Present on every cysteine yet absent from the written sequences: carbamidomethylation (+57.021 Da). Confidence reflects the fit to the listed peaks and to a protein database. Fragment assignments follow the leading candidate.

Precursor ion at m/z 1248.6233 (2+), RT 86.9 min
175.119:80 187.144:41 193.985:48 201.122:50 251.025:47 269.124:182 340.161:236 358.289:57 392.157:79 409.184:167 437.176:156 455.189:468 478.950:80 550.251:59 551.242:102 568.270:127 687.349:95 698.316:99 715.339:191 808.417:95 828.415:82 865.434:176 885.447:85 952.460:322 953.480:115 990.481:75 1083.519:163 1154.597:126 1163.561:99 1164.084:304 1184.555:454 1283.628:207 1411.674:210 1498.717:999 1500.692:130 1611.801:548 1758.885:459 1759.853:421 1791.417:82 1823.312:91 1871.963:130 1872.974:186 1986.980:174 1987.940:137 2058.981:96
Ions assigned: 175.119 y1, 808.417 y6, 865.434 y7, 952.460 y8, 1083.519 y9, 1184.555 y10, 1283.628 y11, 1411.674 y12, 1498.717 y13, 1611.801 y14, 1758.885 y15, 1871.963 y16, 1986.980 y17, 1163.561 y21++, 885.447 b9, 201.122 internal-IS, 269.124 internal-PGN, 340.161 internal-APGN, 455.189 internal-PGNAD, 568.270 internal-PGNADL, 1872.974 y16 13C
Top hit: VAPGNADLFISQVTMSGFQNMLR 99%
Molecular formula: C109H174N30O33S2
Observed mass: 2495.232 Da

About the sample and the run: Peptides were produced with trypsin as the protease. How were the ions fragmented? By HCD.